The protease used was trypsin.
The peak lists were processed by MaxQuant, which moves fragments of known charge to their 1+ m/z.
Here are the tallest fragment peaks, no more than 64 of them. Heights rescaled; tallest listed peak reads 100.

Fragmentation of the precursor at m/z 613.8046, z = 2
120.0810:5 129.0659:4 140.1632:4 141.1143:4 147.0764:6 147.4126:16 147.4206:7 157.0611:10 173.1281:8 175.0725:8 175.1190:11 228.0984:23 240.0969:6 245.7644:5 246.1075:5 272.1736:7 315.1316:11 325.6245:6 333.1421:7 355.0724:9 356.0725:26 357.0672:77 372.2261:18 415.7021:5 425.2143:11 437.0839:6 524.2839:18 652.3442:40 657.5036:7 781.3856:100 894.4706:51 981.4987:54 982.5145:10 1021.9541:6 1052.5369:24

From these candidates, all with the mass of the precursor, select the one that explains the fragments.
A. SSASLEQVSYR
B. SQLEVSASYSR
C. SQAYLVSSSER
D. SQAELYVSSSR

A, peptide SSASLEQVSYR. Matched b and y ions: 11 for A, 2 for B, 1 for C and 1 for D.

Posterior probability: 99%
Interpreted peaks: 147.0764 [a2], 157.0611 [b2-H2O], 175.0725 [b2], 175.1190 [y1], 228.0984 [b3-H2O], 246.1075 [b3], 315.1316 [b4-H2O], 333.1421 [b4], 425.2143 [y3], 524.2839 [y4], 652.3442 [y5], 781.3856 [y6], 894.4706 [y7], 981.4987 [y8], 1052.5369 [y9]